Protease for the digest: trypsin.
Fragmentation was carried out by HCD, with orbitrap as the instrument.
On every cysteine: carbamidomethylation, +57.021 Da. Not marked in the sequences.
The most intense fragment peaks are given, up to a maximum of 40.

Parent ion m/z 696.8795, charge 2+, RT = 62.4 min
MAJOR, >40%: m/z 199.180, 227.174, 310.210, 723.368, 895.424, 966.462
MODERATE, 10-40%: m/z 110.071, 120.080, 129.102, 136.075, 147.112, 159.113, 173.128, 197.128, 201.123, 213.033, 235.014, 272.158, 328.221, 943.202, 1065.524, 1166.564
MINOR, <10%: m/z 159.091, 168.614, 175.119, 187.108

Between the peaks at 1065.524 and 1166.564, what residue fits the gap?
The residue mass of threonine (T) is 101.048, which matches the gap of 101.040.

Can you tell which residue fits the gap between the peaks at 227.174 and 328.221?
The interval measures 101.047 and matches threonine (T), residue mass 101.048.

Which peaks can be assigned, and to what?
mz,ion
966.46,y9
895.42,y8
310.21,b3-H2O
199.18,a2
227.17,b2
723.37,y6
173.13,TV-CO internal
201.12,TV internal
1166.56,y11
1065.52,y10
272.16,TVA internal
136.08,immonium Y
328.22,b3
175.12,y1

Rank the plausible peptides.
LLTVAGDGSYQLR (0.99)